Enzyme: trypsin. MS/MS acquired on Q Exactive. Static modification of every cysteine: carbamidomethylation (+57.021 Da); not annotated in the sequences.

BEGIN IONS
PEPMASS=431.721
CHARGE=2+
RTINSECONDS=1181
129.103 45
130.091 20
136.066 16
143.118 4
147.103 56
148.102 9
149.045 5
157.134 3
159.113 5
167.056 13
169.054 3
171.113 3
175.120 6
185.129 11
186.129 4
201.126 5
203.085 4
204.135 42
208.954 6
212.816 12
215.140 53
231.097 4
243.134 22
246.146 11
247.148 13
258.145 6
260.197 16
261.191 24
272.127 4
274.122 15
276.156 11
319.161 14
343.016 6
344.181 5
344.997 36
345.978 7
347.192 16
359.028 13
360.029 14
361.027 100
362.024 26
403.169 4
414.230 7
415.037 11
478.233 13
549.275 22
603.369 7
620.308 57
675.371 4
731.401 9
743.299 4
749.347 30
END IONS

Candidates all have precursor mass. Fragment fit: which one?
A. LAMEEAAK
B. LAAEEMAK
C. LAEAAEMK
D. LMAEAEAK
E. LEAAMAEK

(E)
Count of matched b and y ions: 2 for A, 3 for B, 4 for C, 2 for D and 7 for E.

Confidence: 99%
Ion assignments:
y1-H2O	129.103
a2	215.140
b2	243.134
y2-H2O	258.145
int EAA	272.127
int AAM	274.122
y2	276.156
y3	347.192
y4	478.233
y5	549.275
y6	620.308
y7	749.347